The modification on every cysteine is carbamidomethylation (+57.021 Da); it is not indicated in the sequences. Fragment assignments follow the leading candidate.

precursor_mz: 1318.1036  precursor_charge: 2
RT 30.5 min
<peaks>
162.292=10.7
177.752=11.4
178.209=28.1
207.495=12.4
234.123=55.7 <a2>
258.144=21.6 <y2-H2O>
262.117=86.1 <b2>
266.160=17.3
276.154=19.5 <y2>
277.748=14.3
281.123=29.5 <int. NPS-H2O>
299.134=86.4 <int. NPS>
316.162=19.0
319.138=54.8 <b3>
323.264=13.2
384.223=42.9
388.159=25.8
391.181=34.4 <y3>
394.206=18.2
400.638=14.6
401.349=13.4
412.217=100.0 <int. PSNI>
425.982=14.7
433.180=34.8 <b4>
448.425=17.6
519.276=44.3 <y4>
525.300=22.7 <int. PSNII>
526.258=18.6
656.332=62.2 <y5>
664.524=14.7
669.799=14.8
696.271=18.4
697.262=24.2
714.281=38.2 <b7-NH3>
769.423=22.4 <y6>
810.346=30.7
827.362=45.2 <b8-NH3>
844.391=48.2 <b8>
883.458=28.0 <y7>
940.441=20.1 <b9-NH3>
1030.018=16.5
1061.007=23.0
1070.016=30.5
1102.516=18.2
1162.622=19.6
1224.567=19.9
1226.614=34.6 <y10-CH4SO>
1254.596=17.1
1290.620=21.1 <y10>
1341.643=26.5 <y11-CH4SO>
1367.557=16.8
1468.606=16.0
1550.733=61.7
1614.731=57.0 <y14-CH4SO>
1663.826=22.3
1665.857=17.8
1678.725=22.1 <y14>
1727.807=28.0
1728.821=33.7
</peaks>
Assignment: NFGNPSNIIGTDDM(ox)M(ox)LNLHKDEK
ID confidence: high
Calculated monoisotopic mass: 2634.2054 Da
Precursor mass error: -4.8 ppm
Intensity explained: 58%
Cleavages seen: 12 of 22
Protein's organism: Flavobacterium johnsoniae
Precursor neutral mass: 2634.193 Da

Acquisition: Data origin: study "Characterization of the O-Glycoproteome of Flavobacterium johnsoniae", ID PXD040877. The sample is from Flavobacterium johnsoniae UW101. Conditions of this sample: strain: UW101; material: soluble fraction; extract: SDS-PAGE gel bands, trypsin digest. Digestion protease: trypsin. The mass spectrometer used for acquisition was Orbitrap Fusion Lumos.